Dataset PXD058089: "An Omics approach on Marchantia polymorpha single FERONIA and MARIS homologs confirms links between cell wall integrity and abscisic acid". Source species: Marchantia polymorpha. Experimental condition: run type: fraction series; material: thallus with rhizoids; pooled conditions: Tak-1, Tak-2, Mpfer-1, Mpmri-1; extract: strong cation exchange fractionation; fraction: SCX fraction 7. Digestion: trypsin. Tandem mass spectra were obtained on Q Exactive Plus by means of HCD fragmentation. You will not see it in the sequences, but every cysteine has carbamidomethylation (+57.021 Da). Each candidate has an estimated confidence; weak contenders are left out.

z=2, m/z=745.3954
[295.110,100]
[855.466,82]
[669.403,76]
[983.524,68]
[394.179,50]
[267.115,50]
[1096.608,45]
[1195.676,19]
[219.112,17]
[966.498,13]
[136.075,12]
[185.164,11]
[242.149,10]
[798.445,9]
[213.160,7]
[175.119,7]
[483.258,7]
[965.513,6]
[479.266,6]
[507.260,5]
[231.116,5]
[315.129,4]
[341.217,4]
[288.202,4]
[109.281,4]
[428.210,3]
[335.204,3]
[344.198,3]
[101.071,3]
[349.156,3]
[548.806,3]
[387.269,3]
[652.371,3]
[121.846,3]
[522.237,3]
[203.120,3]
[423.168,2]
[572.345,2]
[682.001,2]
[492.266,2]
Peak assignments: 295.110 (b2); 855.466 (y8); 669.403 (y6); 983.524 (y9); 394.179 (b3); 267.115 (a2); 1096.608 (y10); 1195.676 (y11); 966.498 (y9-NH3); 136.075 (imm Y); 185.164 (int(VI-CO)); 242.149 (int(IQ)); 798.445 (y7); 213.160 (int(VI)); 175.119 (y1); 483.258 (y9-H2O++); 965.513 (y9-H2O); 479.266 (a4); 507.260 (b4); 231.116 (int(MV)); 315.129 (int(QGE)); 341.217 (int(VIQ)); 288.202 (y2); 428.210 (int(IQGE)); 335.204 (y6++); 344.198 (int(MVI)); 101.071 (imm Q); 548.806 (y10++); 387.269 (y3); 652.371 (y6-NH3); 203.120 (int(MV-CO)); 572.345 (y5); 492.266 (y9++)
ID: YMVIQGEPGQVLR
Match confidence: 99%
Monoisotopic mass: 1488.7759 Da; Share of listed intensity explained: 95%; Backbone bonds with an ion: 10 of 12